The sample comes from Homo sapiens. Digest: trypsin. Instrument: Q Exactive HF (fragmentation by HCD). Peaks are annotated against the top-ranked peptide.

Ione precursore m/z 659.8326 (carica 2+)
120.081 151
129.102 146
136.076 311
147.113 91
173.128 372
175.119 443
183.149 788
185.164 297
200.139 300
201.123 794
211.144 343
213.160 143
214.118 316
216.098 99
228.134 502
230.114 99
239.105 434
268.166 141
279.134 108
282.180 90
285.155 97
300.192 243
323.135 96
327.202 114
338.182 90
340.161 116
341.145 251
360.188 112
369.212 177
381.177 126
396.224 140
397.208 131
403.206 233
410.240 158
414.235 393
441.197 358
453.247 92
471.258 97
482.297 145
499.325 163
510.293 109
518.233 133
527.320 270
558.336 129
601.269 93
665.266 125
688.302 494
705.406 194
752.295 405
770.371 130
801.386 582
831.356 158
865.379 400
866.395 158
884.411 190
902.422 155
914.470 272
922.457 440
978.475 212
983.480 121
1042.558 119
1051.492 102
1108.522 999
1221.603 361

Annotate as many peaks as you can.
175.119 is y1 +R | 558.336 is y5 | 705.406 is y6 +F | 922.457 is y8 +GC(+57.02) | 1051.492 is y9 +E | 1108.522 is y10 +G | 1221.603 is y11 +L | 211.144 is b2 +PL | 268.166 is b3 +G | 397.208 is b4 +E | 183.149 is a2 | 369.212 is a4 | 285.155 is internal GQV | 327.202 is internal QVV | 120.081 is imm(F)

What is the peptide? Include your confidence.
PLGEGC(+57.02)FGQVVR, 99%

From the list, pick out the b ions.
b2, b3 and b4.

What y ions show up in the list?
y1, y5, y6, y8, y9, y10 and y11.

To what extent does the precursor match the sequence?
Compared with the calculated m/z (659.8323), the error amounts to +0.5 ppm.